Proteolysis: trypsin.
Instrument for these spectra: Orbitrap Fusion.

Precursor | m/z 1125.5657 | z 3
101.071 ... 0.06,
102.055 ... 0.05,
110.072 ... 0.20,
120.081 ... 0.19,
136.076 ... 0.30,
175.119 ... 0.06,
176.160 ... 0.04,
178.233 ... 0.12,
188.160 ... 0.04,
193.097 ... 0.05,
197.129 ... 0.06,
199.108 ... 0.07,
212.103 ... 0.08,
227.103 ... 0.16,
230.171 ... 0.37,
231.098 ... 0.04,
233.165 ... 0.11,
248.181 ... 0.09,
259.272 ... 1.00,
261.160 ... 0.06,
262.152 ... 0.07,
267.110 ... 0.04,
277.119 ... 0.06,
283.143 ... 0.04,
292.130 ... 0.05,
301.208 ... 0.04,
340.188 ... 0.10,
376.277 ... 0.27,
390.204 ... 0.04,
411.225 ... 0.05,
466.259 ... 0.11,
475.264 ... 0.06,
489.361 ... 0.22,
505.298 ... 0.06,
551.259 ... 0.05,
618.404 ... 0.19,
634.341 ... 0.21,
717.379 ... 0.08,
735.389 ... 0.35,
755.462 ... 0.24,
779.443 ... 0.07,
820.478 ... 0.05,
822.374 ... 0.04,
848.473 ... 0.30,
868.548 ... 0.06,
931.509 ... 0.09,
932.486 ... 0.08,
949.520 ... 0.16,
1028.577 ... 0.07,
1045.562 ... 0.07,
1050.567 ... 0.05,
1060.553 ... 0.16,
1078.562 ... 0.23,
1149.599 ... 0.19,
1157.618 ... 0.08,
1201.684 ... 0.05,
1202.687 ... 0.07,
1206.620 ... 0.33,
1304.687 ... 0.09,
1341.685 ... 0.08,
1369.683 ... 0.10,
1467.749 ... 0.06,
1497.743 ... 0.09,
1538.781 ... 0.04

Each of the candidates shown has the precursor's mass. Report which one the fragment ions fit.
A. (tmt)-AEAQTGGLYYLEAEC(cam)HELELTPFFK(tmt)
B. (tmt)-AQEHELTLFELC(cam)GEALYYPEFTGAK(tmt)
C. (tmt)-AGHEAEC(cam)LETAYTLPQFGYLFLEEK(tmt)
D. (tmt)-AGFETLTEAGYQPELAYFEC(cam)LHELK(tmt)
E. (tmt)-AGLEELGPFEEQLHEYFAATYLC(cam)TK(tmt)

(tmt)-AGFETLTEAGYQPELAYFEC(cam)LHELK(tmt), candidate D. Matched b and y ions: 2 for A, 3 for B, 2 for C, 21 for D and 3 for E.

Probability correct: 0.90
What each peak is: y1 376.277, y2 489.361, y3 618.404, y4 755.462, y5 868.548, y6 1028.577, y7 1157.618, y8 1304.687, y9 1467.749, y10 1538.781, b1 301.208, b3 505.298, b4 634.341, b5 735.389, b6 848.473, b7 949.520, b8 1078.562, b9 1149.599, b10 1206.620, b11 1369.683, b12 1497.743, b5-18 717.379, b7-18 931.509, b8-18 1060.553, a6 820.478, a8 1050.567, a11 1341.685, PE-28 internal 199.108, PE internal 227.103, ET internal 231.098, HE internal 267.110, FE internal 277.119, YQ internal 292.130, PEL internal 340.188, PELA internal 411.225, immonium Q 101.071, immonium E 102.055, immonium H 110.072, immonium F 120.081, immonium Y 136.076, intact tag 230.171